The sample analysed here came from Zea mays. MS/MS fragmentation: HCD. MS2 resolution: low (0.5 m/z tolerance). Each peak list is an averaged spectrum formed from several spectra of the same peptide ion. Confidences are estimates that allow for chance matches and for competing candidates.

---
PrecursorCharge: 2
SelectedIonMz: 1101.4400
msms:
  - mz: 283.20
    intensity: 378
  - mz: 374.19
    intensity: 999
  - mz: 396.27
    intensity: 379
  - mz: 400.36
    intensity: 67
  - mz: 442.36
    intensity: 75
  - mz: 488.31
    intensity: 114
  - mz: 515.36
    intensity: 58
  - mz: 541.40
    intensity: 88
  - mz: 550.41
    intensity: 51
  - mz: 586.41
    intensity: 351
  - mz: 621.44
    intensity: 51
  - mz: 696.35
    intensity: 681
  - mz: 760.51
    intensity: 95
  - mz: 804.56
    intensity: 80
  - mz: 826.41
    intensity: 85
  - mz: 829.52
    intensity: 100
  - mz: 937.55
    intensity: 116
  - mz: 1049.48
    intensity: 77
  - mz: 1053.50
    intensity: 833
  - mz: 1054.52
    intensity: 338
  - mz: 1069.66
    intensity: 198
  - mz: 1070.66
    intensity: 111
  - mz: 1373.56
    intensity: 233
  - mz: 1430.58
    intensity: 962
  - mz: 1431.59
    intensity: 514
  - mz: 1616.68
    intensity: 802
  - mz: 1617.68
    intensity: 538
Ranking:
* NVC(+57.02)LVWGC(+57.02)C(+57.02)PMEGATC(+57.02)C(+57.02)K [0.90]
Calculated monoisotopic mass: 2200.8655 Da; Explained intensity: 77%
Annotated peaks: 374.19 -> b3; 550.41 -> y4-H2O; 586.41 -> b5; 621.44 -> y5-H2O; 696.35 -> y6; 829.52 -> b7; 1053.50 -> y9; 1054.52 -> y9 M+1; 1373.56 -> y11; 1430.58 -> y12; 1431.59 -> y12 M+1; 1616.68 -> y13; 1617.68 -> y13 M+1